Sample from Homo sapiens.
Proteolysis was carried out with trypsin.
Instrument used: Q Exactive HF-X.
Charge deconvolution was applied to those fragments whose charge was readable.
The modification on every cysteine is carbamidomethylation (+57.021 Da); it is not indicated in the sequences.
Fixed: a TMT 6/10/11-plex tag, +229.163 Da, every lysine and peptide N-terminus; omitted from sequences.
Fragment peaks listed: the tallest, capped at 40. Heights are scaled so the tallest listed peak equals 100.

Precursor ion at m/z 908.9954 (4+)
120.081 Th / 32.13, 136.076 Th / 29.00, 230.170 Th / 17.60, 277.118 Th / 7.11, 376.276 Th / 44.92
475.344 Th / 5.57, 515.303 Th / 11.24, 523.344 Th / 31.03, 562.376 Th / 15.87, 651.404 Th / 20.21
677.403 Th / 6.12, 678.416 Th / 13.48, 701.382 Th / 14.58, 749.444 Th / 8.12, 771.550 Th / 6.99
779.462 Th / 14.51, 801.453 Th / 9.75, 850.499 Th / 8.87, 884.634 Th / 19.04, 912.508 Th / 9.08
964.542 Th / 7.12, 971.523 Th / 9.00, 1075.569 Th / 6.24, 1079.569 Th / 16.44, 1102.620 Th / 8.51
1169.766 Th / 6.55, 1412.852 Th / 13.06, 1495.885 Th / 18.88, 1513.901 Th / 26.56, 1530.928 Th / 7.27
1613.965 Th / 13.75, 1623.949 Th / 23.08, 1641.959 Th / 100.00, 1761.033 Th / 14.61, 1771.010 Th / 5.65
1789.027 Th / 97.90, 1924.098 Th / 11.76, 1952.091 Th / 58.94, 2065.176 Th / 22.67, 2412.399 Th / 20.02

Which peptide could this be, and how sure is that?
ALKLPSTGEGTQFYLFENVDNAQQFK
Confidence: 99%

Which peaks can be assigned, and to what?
1641.959 → b12
1789.027 → b13
1952.091 → b14
376.276 → y1
120.081 → Imm-F
523.344 → y2
136.076 → Imm-Y
1513.901 → b11
1623.949 → b12-H2O
2065.176 → b15
651.404 → y3
884.634 → b4
1495.885 → b11-H2O
230.170 → tag ion
1079.569 → y7
1761.033 → a13
779.462 → y4
1613.965 → a12
678.416 → b9²⁺
1412.852 → b10
1924.098 → a14
850.499 → y5
964.542 → y6
277.118 → FE internal
771.550 → b3
1169.766 → b7
1771.010 → b13-H2O

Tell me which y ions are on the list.
y1, y2, y3, y4, y5, y6 and y7.

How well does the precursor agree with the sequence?
Using the theoretical m/z of 908.9946, one obtains an error of +0.8 ppm.